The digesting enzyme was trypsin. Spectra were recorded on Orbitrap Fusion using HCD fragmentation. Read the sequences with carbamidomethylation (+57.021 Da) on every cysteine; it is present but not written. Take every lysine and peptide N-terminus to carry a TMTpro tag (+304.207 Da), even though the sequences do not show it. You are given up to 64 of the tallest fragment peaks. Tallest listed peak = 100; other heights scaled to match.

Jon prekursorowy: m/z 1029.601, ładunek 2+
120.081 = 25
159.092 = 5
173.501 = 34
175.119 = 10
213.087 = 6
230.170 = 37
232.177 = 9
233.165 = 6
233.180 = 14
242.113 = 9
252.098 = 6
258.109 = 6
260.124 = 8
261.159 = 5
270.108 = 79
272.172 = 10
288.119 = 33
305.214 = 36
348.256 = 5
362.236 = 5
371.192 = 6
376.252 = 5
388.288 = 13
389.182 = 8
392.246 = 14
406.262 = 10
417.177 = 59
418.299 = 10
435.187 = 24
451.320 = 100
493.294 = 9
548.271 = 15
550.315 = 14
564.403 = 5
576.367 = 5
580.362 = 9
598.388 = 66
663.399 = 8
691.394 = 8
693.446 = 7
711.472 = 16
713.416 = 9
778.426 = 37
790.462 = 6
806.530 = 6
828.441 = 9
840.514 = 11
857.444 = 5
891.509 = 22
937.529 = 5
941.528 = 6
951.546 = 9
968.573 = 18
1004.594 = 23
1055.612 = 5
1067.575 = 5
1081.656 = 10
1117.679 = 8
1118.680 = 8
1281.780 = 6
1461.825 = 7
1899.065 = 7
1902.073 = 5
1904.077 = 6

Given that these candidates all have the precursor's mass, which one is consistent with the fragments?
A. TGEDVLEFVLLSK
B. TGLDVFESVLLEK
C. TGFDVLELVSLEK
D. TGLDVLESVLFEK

Candidate B, TGLDVFESVLLEK. Matching the b and y ions to the spectrum gives 2 for A, 9 for B, 5 for C and 7 for D.

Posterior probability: 0.99
Annotated peaks: 120.081 -> immonium F | 305.214 -> intact tag | 406.262 -> b1 | 451.320 -> y1 | 576.367 -> b3 | 580.362 -> y2 | 663.399 -> a4 | 691.394 -> b4 | 693.446 -> y3 | 790.462 -> b5 | 806.530 -> y4 | 937.529 -> b6